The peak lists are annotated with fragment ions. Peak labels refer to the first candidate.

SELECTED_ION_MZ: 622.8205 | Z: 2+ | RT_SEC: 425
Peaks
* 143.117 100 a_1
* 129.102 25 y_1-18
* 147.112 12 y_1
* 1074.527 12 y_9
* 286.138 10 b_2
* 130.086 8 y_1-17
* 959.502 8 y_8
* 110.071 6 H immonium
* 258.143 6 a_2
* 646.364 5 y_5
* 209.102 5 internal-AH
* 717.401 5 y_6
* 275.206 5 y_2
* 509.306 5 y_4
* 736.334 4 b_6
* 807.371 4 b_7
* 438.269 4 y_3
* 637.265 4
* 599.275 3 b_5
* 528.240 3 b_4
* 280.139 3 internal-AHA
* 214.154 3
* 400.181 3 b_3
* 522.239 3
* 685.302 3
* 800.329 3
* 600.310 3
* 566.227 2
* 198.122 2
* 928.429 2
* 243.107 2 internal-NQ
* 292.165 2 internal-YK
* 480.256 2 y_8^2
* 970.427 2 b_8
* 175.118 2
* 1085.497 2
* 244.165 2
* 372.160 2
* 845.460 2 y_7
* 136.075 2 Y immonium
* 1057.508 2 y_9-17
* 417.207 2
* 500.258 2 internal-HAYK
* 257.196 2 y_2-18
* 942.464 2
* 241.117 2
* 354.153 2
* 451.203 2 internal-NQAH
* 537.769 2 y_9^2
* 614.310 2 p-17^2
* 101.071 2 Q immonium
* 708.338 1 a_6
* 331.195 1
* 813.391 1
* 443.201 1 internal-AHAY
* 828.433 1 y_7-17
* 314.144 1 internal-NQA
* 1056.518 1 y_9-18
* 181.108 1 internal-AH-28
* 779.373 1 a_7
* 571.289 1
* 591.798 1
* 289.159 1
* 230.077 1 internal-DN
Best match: (cam)-LDNQAHAYKK (0.85)
Mods: carbamidomethylation on the N-terminus; Bonds covered: 9 of 9; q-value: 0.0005

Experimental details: The protein sample was treated with trypsin for digestion. The instrument was Q Exactive HF, and the fragmentation method was HCD.